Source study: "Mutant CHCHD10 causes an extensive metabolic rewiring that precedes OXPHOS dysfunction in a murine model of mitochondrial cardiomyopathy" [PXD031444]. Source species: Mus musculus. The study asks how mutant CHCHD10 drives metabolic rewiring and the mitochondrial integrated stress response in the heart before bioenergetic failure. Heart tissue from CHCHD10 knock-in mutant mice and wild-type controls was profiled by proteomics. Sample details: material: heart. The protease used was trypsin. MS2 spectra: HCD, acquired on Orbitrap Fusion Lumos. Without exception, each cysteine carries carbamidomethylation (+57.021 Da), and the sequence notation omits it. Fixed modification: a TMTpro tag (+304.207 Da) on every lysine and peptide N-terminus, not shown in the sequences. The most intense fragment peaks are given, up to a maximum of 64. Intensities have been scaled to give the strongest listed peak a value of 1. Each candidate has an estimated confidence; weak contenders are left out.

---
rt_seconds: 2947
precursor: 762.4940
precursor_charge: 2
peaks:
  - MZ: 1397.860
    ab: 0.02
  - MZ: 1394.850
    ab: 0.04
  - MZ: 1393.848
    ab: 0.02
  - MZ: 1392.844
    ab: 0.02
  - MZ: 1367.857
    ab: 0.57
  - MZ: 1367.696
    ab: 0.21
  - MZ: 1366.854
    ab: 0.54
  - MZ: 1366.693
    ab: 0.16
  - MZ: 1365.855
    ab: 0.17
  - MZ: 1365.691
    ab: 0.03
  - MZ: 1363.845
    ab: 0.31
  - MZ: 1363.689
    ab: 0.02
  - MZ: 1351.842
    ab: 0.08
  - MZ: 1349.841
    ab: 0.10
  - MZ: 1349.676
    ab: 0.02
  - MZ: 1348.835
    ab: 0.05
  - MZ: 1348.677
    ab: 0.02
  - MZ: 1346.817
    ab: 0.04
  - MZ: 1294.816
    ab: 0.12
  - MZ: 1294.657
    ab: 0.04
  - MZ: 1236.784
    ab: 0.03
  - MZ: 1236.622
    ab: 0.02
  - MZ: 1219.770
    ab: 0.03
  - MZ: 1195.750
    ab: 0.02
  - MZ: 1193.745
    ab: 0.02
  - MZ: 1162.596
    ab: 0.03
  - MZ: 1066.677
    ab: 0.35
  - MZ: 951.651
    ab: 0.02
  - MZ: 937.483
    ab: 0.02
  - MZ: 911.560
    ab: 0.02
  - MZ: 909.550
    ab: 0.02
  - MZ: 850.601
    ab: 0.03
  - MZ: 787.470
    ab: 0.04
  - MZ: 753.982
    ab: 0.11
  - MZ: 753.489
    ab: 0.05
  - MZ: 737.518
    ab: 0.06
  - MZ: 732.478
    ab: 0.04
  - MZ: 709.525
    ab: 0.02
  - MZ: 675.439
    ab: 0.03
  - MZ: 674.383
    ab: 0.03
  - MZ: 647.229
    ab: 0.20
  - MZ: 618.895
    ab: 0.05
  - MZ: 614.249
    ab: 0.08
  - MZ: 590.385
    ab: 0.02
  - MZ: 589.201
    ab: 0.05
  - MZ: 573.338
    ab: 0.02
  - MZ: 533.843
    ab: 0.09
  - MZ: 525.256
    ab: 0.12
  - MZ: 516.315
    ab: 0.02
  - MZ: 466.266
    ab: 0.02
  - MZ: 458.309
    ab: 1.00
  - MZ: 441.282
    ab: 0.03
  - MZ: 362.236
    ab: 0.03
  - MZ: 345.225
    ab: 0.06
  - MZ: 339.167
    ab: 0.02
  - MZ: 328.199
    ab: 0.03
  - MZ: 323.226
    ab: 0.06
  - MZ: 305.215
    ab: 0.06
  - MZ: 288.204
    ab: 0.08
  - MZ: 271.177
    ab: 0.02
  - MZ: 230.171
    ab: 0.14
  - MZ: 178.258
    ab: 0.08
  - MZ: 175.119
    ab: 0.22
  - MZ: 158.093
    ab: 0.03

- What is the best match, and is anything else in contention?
  1. KLTDIGIR	99%

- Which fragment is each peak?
  y4 = 458.309, b4 = 1066.677, y1 = 175.119, precursor-NH3++ = 753.982, b4++ = 533.843, y2 = 288.204, cleaved tag = 305.215, b1 = 737.518, y3 = 345.225, precursor-H2O++ = 753.489, b6++ = 618.895, y7 = 787.470, y4-NH3 = 441.282, b6 = 1236.784, b2 = 850.601, b7++ = 675.439, y6 = 674.383, y3-NH3 = 328.199, y1-NH3 = 158.093, y5 = 573.338, b3 = 951.651, y2-NH3 = 271.177, a1 = 709.525, b5++ = 590.385

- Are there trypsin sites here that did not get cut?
  Yes, 1: after K1.

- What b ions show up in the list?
  b1, b2, b3, b4, b5, b6 and b7.

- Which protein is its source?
  Long-chain specific acyl-CoA dehydrogenase, mitochondrial (Acadl, A0A0R4J083), residues 43 to 50.